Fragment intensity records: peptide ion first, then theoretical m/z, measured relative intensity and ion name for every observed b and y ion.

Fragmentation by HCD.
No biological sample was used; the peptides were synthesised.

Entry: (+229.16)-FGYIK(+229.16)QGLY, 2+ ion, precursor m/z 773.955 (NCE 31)
<pre>
[182.081, 2%] <y1>
[295.165, 1%] <y2>
[377.239, 26%] <b1>
[434.260, 13%] <b2>
[480.245, 2%] <y4>
[534.336, 28%] <b5^2+>
[597.323, 29%] <b3>
[598.366, 38%] <b6^2+>
[626.876, 63%] <b7^2+>
[683.418, 100%] <b8^2+>
[710.407, 24%] <b4>
[837.503, 30%] <y5>
[950.587, 17%] <y6>
[1067.665, 5%] <b5>
[1113.651, 10%] <y7>
[1170.672, 40%] <y8>
</pre>

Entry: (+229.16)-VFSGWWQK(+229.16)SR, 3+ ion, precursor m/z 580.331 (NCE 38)
<pre>
[175.119, 53%] <y1>
[262.151, 13%] <y2>
[329.239, 57%] <b1>
[374.237, 8%] <y4^2+>
[467.277, 21%] <y5^2+>
[476.307, 20%] <b2>
[560.317, 8%] <y6^2+>
[563.339, 21%] <b3>
[588.827, 17%] <y7^2+>
[619.409, 11%] <y3>
[620.361, 94%] <b4>
[632.343, 37%] <y8^2+>
[705.878, 100%] <y9^2+>
[739.421, 26%] <b8^2+>
[747.467, 15%] <y4>
[782.937, 55%] <b9^2+>
[806.440, 81%] <b5>
[933.547, 14%] <y5>
[992.519, 12%] <b6>
[1120.578, 7%] <b7>
[1410.748, 5%] <y9>
</pre>

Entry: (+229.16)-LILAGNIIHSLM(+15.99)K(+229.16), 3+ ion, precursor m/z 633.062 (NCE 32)
<pre>
[343.254, 12%] <b1>
[362.217, 2%] <y4^2+>
[376.276, 20%] <y1>
[430.747, 100%] <y5^2+>
[456.338, 11%] <b2>
[487.289, 17%] <y6^2+>
[523.311, 29%] <y2>
[543.831, 3%] <y7^2+>
[569.422, 17%] <b3>
[587.879, 75%] <b9^2+>
[629.363, 3%] <y9^2+>
[631.395, 51%] <b10^2+>
[636.395, 34%] <y3>
[640.460, 17%] <b4>
[664.882, 4%] <y10^2+>
[687.937, 10%] <b11^2+>
[697.481, 16%] <b5>
[721.424, 7%] <y11^2+>
[723.427, 85%] <y4>
[761.455, 9%] <b12^2+>
[777.966, 8%] <y12^2+>
[811.524, 97%] <b6>
[860.486, 58%] <y5>
[924.608, 81%] <b7>
[973.570, 9%] <y6>
[1037.692, 78%] <b8>
</pre>

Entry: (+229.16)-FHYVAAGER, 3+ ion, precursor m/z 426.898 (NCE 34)
<pre>
[175.119, 14%] <y1>
[257.652, 21%] <b2^2+>
[339.184, 15%] <b3^2+>
[361.183, 8%] <y3>
[377.239, 29%] <b1>
[388.718, 3%] <b4^2+>
[424.237, 2%] <b5^2+>
[432.220, 20%] <y4>
[503.257, 71%] <y5>
[514.298, 100%] <b2>
[602.326, 29%] <y6>
[677.361, 10%] <b3>
[765.389, 5%] <y7>
</pre>

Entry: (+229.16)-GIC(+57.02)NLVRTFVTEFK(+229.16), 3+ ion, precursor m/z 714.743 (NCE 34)
<pre>
[287.192, 22%] <b1>
[376.276, 64%] <y1>
[377.221, 9%] <y4^2+>
[400.276, 33%] <b2>
[521.805, 86%] <b7^2+>
[523.344, 99%] <y2>
[560.306, 14%] <b3>
[572.329, 21%] <b8^2+>
[628.864, 26%] <y8^2+>
[645.863, 29%] <b9^2+>
[652.387, 51%] <y3>
[674.349, 41%] <b4>
[678.398, 13%] <y9^2+>
[695.397, 51%] <b10^2+>
[734.940, 8%] <y10^2+>
[745.921, 20%] <b11^2+>
[753.434, 100%] <y4>
[787.433, 45%] <b5>
[810.443, 71%] <b12^2+>
[852.503, 32%] <y5>
[871.977, 34%] <y12^2+>
[883.977, 20%] <b13^2+>
[886.502, 22%] <b6>
[928.519, 8%] <y13^2+>
[999.571, 16%] <y6>
[1100.619, 20%] <y7>
</pre>

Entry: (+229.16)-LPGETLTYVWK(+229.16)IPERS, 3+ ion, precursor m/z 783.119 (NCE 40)
<pre>
[262.151, 18%] <y2>
[343.254, 100%] <b1>
[391.194, 1%] <y3>
[479.798, 4%] <y6^2+>
[488.246, 41%] <y4>
[497.328, 8%] <b3>
[572.837, 8%] <y7^2+>
[601.330, 17%] <y5>
[622.372, 5%] <y8^2+>
[626.371, 25%] <b4>
[703.903, 5%] <y9^2+>
[727.419, 32%] <b5>
[754.427, 14%] <y10^2+>
[810.969, 3%] <y11^2+>
[840.503, 11%] <b6>
[874.013, 7%] <b11^2+>
[926.014, 2%] <y13^2+>
[941.551, 11%] <b7>
[954.525, 4%] <y14^2+>
[958.588, 13%] <y6>
[1003.051, 32%] <y15^2+>
[1104.614, 4%] <b8>
[1144.668, 21%] <y7>
[1203.682, 4%] <b9>
[1243.736, 9%] <y8>
[1406.799, 7%] <y9>
[1507.847, 4%] <y10>
</pre>

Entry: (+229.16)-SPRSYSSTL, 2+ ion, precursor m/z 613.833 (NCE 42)
<pre>
[132.102, 45%] <y1>
[233.150, 69%] <y2>
[317.202, 100%] <b1>
[320.182, 8%] <y3>
[329.198, 20%] <b4^2+>
[410.729, 10%] <b5^2+>
[454.245, 16%] <b6^2+>
[497.761, 24%] <b7^2+>
[548.285, 31%] <b8^2+>
[570.356, 6%] <b3>
[657.388, 2%] <b4>
[813.410, 2%] <y7>
[820.451, 2%] <b5>
[907.484, 4%] <b6>
[910.463, 35%] <y8>
[994.516, 5%] <b7>
</pre>

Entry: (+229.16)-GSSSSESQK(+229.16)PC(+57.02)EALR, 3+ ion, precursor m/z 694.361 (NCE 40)
<pre>
[175.119, 100%] <y1>
[287.192, 18%] <b1>
[288.203, 9%] <y2>
[359.240, 49%] <y3>
[373.187, 1%] <y6^2+>
[374.224, 16%] <b2>
[461.256, 15%] <b3>
[488.283, 10%] <y4>
[548.288, 23%] <b4>
[551.816, 10%] <y7^2+>
[615.845, 6%] <y8^2+>
[635.320, 26%] <b5>
[648.313, 8%] <y5>
[659.361, 22%] <y9^2+>
[668.859, 66%] <b9^2+>
[717.385, 2%] <b10^2+>
[723.882, 2%] <y10^2+>
[745.366, 87%] <y6>
[764.362, 44%] <b6>
[767.398, 5%] <y11^2+>
[797.401, 9%] <b11^2+>
[810.914, 5%] <y12^2+>
[851.394, 19%] <b7>
[854.430, 7%] <y13^2+>
[861.922, 30%] <b12^2+>
[897.441, 13%] <b13^2+>
[897.946, 15%] <y14^2+>
[953.983, 28%] <b14^2+>
[979.453, 25%] <b8>
[1102.624, 7%] <y7>
[1230.683, 2%] <y8>
[1317.715, 6%] <y9>
[1336.711, 1%] <b9>
[1446.757, 2%] <y10>
[1533.789, 1%] <y11>
[1620.821, 2%] <y12>
</pre>

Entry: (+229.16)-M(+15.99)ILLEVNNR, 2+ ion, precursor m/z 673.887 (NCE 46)
<pre>
[175.119, 100%] <y1>
[289.162, 25%] <y2>
[377.206, 22%] <b1>
[403.205, 15%] <y3>
[490.290, 19%] <b2>
[502.273, 59%] <y4>
[603.374, 16%] <b3>
[631.316, 12%] <y5>
[716.458, 8%] <b4>
[744.400, 19%] <y6>
[845.500, 4%] <b5>
[857.484, 20%] <y7>
[970.568, 16%] <y8>
</pre>

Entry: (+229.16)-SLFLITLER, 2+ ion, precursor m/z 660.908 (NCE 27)
<pre>
[175.119, 100%] <y1>
[317.202, 24%] <b1>
[430.286, 22%] <b2>
[518.293, 16%] <y4>
[577.355, 19%] <b3>
[631.377, 10%] <y5>
[744.461, 10%] <y6>
[803.523, 31%] <b5>
[891.530, 14%] <y7>
[904.570, 18%] <b6>
[1004.614, 14%] <y8>
[1017.655, 6%] <b7>
[1146.697, 31%] <b8>
</pre>

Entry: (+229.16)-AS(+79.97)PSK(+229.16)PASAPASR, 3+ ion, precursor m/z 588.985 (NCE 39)
<pre>
[175.119, 17%] <y1>
[262.151, 1%] <y2>
[301.207, 13%] <b1>
[378.704, 1%] <y8^2+>
[430.241, 7%] <y4>
[468.206, 13%] <b2>
[501.278, 3%] <y5>
[505.278, 15%] <b5^2+>
[557.333, 13%] <y9^2+>
[588.310, 7%] <y6>
[589.323, 100%] <b7^2+>
[600.849, 3%] <y10^2+>
[632.839, 1%] <b8^2+>
[649.375, 88%] <y11^2+>
[659.347, 5%] <y7>
[668.357, 4%] <b9^2+>
[752.402, 1%] <b11^2+>
[795.918, 2%] <b12^2+>
</pre>

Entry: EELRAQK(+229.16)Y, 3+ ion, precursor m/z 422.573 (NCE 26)
<pre>
[182.081, 61%] <y1>
[447.772, 84%] <y5^2+>
[504.314, 100%] <y6^2+>
[539.339, 95%] <y2>
[542.819, 23%] <b7^2+>
[568.835, 29%] <y7^2+>
[667.398, 6%] <y3>
[738.435, 19%] <y4>
</pre>

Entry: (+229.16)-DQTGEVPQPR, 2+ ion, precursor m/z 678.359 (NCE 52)
<pre>
[175.119, 43%] <y1>
[272.172, 55%] <y2>
[345.197, 100%] <b1>
[400.230, 4%] <y3>
[473.256, 41%] <b2>
[497.283, 34%] <y4>
[574.303, 21%] <b3>
[596.352, 16%] <y5>
[631.325, 48%] <b4>
[760.367, 75%] <b5>
[782.416, 4%] <y7>
[859.436, 7%] <b6>
[883.463, 2%] <y8>
[1011.522, 4%] <y9>
</pre>